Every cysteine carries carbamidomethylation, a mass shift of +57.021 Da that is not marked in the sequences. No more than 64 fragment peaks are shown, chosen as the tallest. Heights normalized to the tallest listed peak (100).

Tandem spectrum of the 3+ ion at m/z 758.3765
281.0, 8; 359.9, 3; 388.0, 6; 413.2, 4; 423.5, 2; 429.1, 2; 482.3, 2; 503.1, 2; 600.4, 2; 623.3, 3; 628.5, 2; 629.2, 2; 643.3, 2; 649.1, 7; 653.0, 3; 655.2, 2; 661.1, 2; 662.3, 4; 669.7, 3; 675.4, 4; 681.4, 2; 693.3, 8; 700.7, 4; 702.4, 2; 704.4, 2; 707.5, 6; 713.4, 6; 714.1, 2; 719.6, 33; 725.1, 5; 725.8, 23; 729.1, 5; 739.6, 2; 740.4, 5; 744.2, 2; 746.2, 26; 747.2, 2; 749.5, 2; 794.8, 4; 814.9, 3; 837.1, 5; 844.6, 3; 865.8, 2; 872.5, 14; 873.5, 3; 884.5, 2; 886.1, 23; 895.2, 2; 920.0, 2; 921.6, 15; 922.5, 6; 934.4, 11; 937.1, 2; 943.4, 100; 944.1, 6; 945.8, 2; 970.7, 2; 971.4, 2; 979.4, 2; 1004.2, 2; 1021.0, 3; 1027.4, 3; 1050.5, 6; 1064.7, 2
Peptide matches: {"(+42.01)-MDVPTSSTDSQEVKPIMPIR": 0.90}
Monoisotopic mass: 2272.1079 Da
Error: -0.1 ppm
Intensity explained: 34%
Bonds covered: 3 of 19
From protein: Testis-specific gene A8 protein (Tsga8, Q9JJL0)
Position in protein: 1-20
Protein's organism: Mus musculus
Peak assignments: 388.0 -> b3, 844.6 -> y15^2, 886.1 -> y16-H2O^2, 895.2 -> y16^2, 934.4 -> y17-H2O^2, 943.4 -> y17^2

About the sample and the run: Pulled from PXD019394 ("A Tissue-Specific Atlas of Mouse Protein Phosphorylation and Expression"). The sample was prepared from Mus musculus. Recorded for this sample: run type: fraction series; material: testis; extract: phosphopeptides, SCX-IMAC enrichment; fraction: 5. Enzyme: trypsin. The peptide ions were fragmented by CID; the mass spectrometer was LTQ Orbitrap. MS2 resolution: low (0.5 m/z tolerance).